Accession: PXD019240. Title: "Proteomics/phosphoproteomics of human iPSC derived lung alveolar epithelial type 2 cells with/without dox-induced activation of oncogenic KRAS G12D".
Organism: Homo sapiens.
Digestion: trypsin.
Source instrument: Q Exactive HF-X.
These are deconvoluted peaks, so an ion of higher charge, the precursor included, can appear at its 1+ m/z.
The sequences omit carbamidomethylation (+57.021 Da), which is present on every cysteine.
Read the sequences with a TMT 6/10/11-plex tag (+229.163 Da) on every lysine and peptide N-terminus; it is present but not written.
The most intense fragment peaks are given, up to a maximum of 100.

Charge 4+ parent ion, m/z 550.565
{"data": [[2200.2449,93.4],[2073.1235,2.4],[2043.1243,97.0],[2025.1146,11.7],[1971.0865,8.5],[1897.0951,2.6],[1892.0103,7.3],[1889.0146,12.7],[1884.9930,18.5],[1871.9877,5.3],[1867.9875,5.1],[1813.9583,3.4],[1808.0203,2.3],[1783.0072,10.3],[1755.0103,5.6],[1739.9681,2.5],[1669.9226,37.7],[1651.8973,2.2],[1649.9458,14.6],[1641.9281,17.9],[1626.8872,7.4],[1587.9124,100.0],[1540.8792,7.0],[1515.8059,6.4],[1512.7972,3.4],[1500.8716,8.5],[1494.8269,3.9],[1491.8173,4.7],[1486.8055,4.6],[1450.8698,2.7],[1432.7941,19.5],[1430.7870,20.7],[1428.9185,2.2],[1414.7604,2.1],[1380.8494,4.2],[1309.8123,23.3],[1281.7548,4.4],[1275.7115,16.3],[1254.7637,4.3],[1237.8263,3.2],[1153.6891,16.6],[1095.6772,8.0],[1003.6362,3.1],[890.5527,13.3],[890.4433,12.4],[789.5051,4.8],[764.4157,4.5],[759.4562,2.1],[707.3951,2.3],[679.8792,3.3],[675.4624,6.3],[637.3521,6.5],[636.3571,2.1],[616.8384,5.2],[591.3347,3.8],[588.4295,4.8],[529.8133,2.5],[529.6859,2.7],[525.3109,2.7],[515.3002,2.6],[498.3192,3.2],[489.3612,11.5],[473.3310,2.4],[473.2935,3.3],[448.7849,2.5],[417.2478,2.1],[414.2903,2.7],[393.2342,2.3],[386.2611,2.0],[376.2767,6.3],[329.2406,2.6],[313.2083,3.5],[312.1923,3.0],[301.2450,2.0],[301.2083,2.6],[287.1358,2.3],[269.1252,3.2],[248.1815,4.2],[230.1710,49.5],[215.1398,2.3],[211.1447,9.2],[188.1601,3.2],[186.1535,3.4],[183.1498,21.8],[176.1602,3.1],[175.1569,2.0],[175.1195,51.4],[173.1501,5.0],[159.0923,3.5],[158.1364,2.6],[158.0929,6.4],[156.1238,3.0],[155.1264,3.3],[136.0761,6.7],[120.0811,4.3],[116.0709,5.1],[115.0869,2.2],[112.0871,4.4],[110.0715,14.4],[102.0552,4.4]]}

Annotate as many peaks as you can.
102.0552 is E immonium | 112.0871 is R-NH3 immonium | 136.0761 is Y immonium | 158.0929 is y1-NH3 | 175.1195 is y1 | 230.1710 is tag ion | 287.1358 is y2-NH3 | 393.2342 is b1 | 417.2478 is y3 | 890.4433 is y7 | 1309.8123 is b5 | 1380.8494 is b6 | 1540.8792 is b7 | 1641.9281 is a8 | 1669.9226 is b8 | 1755.0103 is a9 | 1783.0072 is b9

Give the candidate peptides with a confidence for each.
* YSKKDACELIER 99%